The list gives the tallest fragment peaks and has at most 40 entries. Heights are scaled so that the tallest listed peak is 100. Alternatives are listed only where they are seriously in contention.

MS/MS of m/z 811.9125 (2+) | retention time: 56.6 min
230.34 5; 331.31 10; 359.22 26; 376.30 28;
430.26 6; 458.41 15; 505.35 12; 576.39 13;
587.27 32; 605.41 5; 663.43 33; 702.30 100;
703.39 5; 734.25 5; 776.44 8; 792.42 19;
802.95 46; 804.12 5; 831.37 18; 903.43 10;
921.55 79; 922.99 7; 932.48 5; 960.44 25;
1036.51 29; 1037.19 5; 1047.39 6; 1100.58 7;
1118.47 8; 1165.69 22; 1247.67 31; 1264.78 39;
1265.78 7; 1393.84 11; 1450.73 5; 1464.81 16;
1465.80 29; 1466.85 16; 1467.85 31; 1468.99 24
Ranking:
  [TMT6plex]-EVEDEESAEK[TMT6plex] (99%)
PTMs: a TMT 6/10/11-plex tag on the N-terminus and a TMT 6/10/11-plex tag on K10
Elemental formula: C62[13C]8H113N13[15N]2O28
Mass error: +1.0 ppm
Share of listed intensity explained: 78%
Bond coverage: 9 of 9
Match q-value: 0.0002
Neutral mass: 1621.810 Da
Fragment ions:
331.31 a1
359.22 b1
376.30 y1
430.26 a2
458.41 b2
505.35 y2
576.39 y3
587.27 b3
663.43 y4
702.30 b4
703.39 b4+i
792.42 y5
802.95 p-H2O^2
831.37 b5
903.43 y6-H2O
921.55 y6
932.48 a6
960.44 b6
1036.51 y7
1047.39 b7
1100.58 b8-H2O
1118.47 b8
1165.69 y8
1247.67 b9
1264.78 y9
1265.78 y9+i

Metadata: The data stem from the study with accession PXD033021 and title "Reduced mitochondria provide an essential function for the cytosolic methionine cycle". Sample origin: Paratrimastix pyriformis. Recorded for this sample: material: cells; tmt channels: differential centrifugation subcellular fractions (LOPIT). The protein sample was treated with trypsin for digestion. Tandem mass spectra were obtained on Orbitrap Fusion by means of CID fragmentation. Expect fragment mass errors of up to 0.5 m/z.